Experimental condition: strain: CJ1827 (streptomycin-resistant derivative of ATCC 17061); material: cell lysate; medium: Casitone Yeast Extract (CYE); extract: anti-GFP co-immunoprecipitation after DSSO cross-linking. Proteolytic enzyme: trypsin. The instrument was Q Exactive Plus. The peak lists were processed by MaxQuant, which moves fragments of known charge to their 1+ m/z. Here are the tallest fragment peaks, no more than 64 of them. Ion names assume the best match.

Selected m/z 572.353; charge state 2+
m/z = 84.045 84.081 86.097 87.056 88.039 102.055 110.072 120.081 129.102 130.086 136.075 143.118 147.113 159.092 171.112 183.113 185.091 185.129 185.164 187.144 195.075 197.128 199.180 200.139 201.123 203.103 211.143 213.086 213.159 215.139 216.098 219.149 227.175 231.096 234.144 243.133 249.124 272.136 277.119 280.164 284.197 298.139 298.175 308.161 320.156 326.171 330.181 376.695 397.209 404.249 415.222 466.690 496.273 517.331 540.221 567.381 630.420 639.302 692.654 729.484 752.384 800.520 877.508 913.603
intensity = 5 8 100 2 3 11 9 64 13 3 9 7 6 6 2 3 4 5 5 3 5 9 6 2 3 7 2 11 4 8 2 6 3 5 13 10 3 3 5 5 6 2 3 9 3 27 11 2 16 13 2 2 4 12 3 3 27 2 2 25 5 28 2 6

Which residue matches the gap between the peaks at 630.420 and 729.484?
The step is 99.064; valine (V) has residue mass 99.068 and matches it.

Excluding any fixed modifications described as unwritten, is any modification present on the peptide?
Modifications to report: none.

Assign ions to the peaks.
- 147.113: y1 +K
- 234.144: y2 +S
- 404.249: y4 +GI
- 517.331: y5 +L
- 630.420: y6 +L
- 729.484: y7 +V
- 800.520: y8 +A
- 913.603: y9 +I
- 231.096: b2 +ET
- 415.222: b4 +IA
- 129.102: y1-H2O
- 130.086: y1-NH3
- 213.086: b2-H2O
- 326.171: b3-H2O
- 397.209: b4-H2O
- 496.273: b5-H2O
- 102.055: a1
- 203.103: a2
- 143.118: int AV-CO
- 171.112: int AV
- 183.113: int IS-H2O
- 185.129: int IA
- 185.164: int VL-CO
- 187.144: int TI-CO
- 197.128: int TI-H2O
- 199.180: int LL-CO
- 201.123: int IS
- 213.159: int VL
- 215.139: int TI
- 227.175: int LL
- 284.197: int IAV
- 84.045: imm E-H2O
- 84.081: imm K-NH3
- 86.097: imm L/I

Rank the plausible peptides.
ETIAVLLGISK (99%)

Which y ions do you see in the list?
y1, y2, y4, y5, y6, y7, y8 and y9.

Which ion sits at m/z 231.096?
The identity of the m/z 231.096 peak is b2: the first 2 residues (ET), charge 1+.

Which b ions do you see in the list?
b2 and b4.

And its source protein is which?
CarboxypepD_reg-like domain-containing protein (SAMN05444388_105148, A0A1M5NWE5), residues 205 to 215 (not unique: other genes encoding it, 1).